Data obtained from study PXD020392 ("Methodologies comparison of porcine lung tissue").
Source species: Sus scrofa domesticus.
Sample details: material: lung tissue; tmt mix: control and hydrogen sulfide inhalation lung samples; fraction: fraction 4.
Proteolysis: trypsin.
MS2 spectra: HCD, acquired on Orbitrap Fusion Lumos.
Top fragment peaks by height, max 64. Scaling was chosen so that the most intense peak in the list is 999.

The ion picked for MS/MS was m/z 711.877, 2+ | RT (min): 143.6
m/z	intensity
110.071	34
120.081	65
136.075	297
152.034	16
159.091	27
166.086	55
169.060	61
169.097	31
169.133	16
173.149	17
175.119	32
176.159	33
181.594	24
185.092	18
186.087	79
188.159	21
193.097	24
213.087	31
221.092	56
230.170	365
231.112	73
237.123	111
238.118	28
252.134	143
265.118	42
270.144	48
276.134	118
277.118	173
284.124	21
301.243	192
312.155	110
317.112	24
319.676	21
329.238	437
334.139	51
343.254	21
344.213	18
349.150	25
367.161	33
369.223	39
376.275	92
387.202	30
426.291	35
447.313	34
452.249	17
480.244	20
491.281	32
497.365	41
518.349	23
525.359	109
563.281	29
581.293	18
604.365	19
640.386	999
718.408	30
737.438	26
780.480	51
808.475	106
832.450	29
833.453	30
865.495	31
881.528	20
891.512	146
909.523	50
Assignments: 166.09: y1, 329.24: b1, 426.29: b2, 525.36: b3, 640.39: b4, 737.44: b5, 808.48: b6, 909.52: b7, 276.13: y2-H2O, 277.12: y2-NH3, 334.14: y3-NH3, 891.51: b7-H2O, 301.24: a1, 497.37: a3, 780.48: a6, 881.53: a7, 169.10: internal PA, 185.09: internal DP-CO, 186.09: internal GQ, 193.10: internal YG-CO, 213.09: internal DP, 221.09: internal YG, 237.12: internal TY-CO, 252.13: internal PAT-H2O, 265.12: internal TY, 270.14: internal PAT, 284.12: internal DPA, 312.16: internal PVD, 349.15: internal YGQ, 480.24: internal PVDPA, 581.29: internal PVDPAT, 120.08: imm. F, 136.08: imm. Y, 230.17: whole tag
Assignment: [TMT6plex]-VPVDPATYGQF, 0.99
PTMs: a TMT 6/10/11-plex tag on the N-terminus
Chemical formula: C64[13C]4H100N13[15N]O19
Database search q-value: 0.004
Neutral mass: 1421.739 Da
Peptide ends: one end was not made by the enzyme